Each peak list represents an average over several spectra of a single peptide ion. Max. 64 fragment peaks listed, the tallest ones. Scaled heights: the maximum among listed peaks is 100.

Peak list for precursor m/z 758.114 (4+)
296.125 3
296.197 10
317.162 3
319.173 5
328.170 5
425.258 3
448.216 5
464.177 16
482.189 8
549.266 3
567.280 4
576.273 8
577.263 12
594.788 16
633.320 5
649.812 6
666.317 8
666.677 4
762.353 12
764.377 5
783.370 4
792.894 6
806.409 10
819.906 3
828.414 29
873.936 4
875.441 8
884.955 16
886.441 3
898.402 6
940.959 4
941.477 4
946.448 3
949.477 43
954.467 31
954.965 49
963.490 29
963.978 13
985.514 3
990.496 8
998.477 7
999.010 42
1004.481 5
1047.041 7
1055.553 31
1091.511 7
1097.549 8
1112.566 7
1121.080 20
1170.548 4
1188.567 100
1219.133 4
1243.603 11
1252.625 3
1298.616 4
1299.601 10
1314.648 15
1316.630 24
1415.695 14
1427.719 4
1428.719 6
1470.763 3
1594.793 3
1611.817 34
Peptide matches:
1) EEM[+15.9949]NNAGAIEVLMPVVQPSELWQESGR	0.55
2) EEMNNAGAIEVLM[+15.9949]PVVQPSELWQESGR	0.35
Fragment ions for the leading candidate: y3 = 319.17; y4 = 448.22; y5 = 576.27; y6 = 762.35; y7 = 875.44; y8 = 1004.48; y9 = 1091.51; y10 = 1188.57; y10^2 = 594.79; y11 = 1316.63; y12 = 1415.70; y14 = 1611.82; y14^2 = 806.41; y10-H2O = 1170.55; y11-H2O = 1298.62; y11-NH3 = 1299.60; y11-H2O^2 = 649.81; y14-NH3 = 1594.79; int PVV = 296.20; int MPV = 328.17

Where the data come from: Sample: Escherichia coli. The spectra were recorded with HCD fragmentation.